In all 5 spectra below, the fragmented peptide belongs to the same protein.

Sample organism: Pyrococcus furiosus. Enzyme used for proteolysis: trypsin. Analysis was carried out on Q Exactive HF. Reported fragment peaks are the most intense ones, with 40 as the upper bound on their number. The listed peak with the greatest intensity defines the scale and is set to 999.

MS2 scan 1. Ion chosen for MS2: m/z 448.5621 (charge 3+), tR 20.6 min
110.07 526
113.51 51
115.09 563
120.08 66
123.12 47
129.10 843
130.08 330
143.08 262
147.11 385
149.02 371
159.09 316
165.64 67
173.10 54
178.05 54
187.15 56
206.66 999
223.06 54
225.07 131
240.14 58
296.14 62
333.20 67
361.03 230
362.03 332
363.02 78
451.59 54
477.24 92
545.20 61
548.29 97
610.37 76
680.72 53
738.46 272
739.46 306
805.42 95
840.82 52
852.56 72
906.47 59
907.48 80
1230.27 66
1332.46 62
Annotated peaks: 147.11 (y1 +K), 333.20 (y2 +W), 477.24 (y4 +GS), 548.29 (y5 +A), 805.42 (y8 +GSL), 906.47 (y9 +T), 143.08 (b2 +AA), 129.10 (y1-H2O), 115.09 (a2), 296.14 (int(ASH)), 110.07 (Imm-H), 159.09 (Imm-W)
Candidates: {"AAASHTGSLAGSWK": "secure, 99%"}

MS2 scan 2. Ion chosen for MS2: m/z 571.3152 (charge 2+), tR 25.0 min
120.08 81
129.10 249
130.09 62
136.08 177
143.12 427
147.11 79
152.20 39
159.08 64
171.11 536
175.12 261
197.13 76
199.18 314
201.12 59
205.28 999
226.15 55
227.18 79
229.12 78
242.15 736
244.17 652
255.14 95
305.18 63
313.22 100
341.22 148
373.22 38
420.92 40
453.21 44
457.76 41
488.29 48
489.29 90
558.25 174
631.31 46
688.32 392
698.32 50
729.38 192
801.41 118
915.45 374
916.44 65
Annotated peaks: 147.11 (y1 +K), 244.17 (y2 +P), 631.31 (y6), 688.32 (y7 +G), 801.41 (y8 +I), 171.11 (b2 +GI), 242.15 (b3 +A), 341.22 (b4 +V), 129.10 (y1-H2O), 130.09 (y1-NH3), 226.15 (y2-H2O), 143.12 (a2), 313.22 (a4), 159.08 (int(AS))
Candidates: {"GIAVIGASNDPK": "secure, 99%"}

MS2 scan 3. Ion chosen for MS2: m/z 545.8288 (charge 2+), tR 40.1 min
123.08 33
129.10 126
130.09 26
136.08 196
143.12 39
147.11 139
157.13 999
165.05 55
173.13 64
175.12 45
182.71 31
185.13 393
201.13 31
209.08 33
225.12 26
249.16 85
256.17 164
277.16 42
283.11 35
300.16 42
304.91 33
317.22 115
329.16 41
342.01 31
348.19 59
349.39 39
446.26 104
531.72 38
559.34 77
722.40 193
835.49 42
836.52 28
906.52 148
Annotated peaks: 147.11 (y1 +K), 317.22 (y3 +GI), 446.26 (y4 +E), 559.34 (y5 +I), 722.40 (y6 +Y), 835.49 (y7 +L), 906.52 (y8 +A), 185.13 (b2 +AI), 256.17 (b3 +A), 129.10 (y1-H2O), 130.09 (y1-NH3), 157.13 (a2), 300.16 (int(IEG)), 348.19 (int(ALY)), 136.08 (Imm-Y)
Candidates: {"AIALYIEGIK": "secure, 99%"}

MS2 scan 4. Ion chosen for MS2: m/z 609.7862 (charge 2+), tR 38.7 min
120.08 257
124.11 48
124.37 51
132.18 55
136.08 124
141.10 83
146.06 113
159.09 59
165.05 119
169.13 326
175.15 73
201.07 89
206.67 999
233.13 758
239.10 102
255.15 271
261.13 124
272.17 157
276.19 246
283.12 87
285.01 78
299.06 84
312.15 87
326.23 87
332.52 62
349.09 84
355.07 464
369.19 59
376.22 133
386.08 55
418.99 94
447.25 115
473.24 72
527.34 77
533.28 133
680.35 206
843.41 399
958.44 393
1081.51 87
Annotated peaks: 272.17 (y2 +PR), 533.28 (y4 +FN), 680.35 (y5 +F), 843.41 (y6 +Y), 958.44 (y7 +D), 261.13 (b2 +M[Oxidation]L), 255.15 (y2-NH3), 369.19 (y3-NH3), 312.15 (b3-CH4SO), 233.13 (a2), 120.08 (Imm-F), 136.08 (Imm-Y)
Candidates: {"M[Oxidation]LDYFFNPR": "secure, 99%"}

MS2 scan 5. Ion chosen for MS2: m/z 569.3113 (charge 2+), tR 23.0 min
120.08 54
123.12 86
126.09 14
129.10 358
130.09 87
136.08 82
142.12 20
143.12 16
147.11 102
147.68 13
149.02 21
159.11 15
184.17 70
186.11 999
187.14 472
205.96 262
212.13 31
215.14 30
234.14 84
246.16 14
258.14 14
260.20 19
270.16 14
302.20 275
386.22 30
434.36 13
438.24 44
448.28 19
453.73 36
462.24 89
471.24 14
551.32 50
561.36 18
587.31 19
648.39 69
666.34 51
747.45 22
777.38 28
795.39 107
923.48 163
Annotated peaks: 147.11 (y1 +K), 234.14 (y2 +S), 438.24 (y4 +GF), 551.32 (y5 +I), 666.34 (y6 +D), 795.39 (y7 +E), 923.48 (y8 +K), 462.24 (y8++), 215.14 (b2 +TI), 129.10 (y1-H2O), 130.09 (y1-NH3), 777.38 (y7-H2O), 453.73 (y8-NH3++), 187.14 (a2), 120.08 (Imm-F)
Candidates: {"TIKEDIGFSK": "secure, 99%"}

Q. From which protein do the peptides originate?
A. Acetate--CoA ligase [ADP-forming] II subunit alpha (acdAII, Q8U3D6).

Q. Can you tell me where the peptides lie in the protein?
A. MLDYFFNPR (1-9), GIAVIGASNDPK (10-21), TIKEDIGFSK (169-178), AIALYIEGIK (205-214), AAASHTGSLAGSWK (246-259).

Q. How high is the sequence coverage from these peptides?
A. 55 of 457 residues covered (12%).